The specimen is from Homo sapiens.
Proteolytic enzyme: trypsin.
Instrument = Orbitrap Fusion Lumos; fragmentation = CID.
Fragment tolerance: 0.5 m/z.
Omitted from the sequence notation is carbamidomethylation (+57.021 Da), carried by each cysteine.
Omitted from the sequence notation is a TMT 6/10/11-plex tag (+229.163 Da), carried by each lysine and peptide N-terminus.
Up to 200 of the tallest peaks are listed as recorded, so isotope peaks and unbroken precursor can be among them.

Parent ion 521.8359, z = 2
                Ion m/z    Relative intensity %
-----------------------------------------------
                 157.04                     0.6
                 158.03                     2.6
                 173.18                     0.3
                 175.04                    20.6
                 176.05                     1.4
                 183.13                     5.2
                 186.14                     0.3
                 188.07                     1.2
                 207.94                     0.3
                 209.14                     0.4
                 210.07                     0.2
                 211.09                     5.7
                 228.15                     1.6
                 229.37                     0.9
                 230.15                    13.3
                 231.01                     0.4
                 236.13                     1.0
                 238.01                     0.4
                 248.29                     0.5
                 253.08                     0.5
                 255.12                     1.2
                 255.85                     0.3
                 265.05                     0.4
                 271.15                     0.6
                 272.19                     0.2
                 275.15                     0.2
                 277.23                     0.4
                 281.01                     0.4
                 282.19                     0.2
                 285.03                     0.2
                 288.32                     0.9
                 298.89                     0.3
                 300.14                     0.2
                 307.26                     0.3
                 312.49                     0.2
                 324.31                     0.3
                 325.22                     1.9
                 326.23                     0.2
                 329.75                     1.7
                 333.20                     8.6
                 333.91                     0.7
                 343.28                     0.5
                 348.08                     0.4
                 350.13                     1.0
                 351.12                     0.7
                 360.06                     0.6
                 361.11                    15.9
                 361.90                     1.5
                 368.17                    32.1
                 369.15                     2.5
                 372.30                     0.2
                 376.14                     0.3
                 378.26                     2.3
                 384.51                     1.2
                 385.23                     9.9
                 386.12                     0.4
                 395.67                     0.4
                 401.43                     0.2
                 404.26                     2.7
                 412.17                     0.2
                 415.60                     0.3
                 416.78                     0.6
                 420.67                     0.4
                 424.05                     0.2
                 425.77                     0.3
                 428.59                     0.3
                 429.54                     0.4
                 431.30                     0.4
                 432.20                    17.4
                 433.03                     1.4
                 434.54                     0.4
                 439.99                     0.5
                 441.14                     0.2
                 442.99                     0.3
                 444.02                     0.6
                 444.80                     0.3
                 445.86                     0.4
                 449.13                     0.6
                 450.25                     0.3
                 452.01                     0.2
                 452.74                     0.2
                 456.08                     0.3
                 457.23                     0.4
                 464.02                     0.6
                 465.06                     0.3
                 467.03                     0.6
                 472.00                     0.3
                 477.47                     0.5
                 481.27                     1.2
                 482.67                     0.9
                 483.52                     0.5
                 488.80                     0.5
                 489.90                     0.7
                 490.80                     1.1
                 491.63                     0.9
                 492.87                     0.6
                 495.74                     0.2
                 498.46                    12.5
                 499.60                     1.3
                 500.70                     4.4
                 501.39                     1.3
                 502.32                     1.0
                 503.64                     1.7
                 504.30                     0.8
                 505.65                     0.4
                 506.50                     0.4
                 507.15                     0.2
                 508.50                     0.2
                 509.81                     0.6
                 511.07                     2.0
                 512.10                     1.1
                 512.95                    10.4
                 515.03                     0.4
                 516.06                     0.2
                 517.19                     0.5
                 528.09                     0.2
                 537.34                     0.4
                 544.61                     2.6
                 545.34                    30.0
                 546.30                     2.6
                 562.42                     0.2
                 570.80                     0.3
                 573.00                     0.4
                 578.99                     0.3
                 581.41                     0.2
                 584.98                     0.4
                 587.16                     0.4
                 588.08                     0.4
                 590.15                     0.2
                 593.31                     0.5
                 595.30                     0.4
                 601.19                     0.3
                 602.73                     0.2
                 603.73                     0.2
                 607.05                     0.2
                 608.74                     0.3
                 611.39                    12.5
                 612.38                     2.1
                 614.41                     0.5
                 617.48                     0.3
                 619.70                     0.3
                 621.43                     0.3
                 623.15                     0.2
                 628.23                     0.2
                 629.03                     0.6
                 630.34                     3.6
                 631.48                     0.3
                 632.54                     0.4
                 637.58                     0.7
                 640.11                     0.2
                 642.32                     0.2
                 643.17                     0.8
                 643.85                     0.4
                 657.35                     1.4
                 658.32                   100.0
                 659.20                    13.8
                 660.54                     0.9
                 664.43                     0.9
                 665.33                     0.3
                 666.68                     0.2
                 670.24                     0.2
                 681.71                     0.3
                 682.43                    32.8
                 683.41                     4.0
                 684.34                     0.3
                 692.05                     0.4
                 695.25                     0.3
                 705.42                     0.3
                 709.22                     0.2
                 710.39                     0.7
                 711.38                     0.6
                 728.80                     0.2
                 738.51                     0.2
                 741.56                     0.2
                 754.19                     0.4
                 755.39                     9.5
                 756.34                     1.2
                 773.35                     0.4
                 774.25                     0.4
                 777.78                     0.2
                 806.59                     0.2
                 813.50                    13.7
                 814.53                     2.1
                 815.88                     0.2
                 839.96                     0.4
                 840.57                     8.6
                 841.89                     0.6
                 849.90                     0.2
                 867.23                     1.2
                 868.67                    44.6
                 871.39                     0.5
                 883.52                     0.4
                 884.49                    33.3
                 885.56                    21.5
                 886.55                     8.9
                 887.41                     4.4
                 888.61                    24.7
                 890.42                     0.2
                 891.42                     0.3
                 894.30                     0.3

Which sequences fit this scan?
MALLPIR (confidence 0.99)

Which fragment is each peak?
- 658.32: b4
- 868.67: b6
- 682.43: y6
- 368.17: y3-NH3
- 545.34: b3
- 175.04: y1
- 432.20: b2
- 361.11: b1
- 659.20: b4 isotope
- 498.46: y4
- 611.39: y5
- 512.95: p-H2O++
- 385.23: y3
- 755.39: b5
- 333.20: a1
- 683.41: y6 isotope
- 630.34: a4
- 404.26: a2
- 158.03: y1-NH3
- 546.30: b3 isotope
- 369.15: y3-NH3 isotope
- 612.38: y5 isotope
- 433.03: b2 isotope
- 499.60: y4 isotope
- 756.34: b5 isotope
- 386.12: y3 isotope

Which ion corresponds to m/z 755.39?
It is b5 at m/z 755.39: the first 5 residues (MALLP), charge 1+.

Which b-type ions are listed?
b1, b2, b3, b4, b5 and b6.

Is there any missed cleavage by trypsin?
Missed sites: 0.

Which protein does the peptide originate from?
Actin-related protein 2/3 complex subunit 3 (ARPC3, O15145), residues 19 to 25.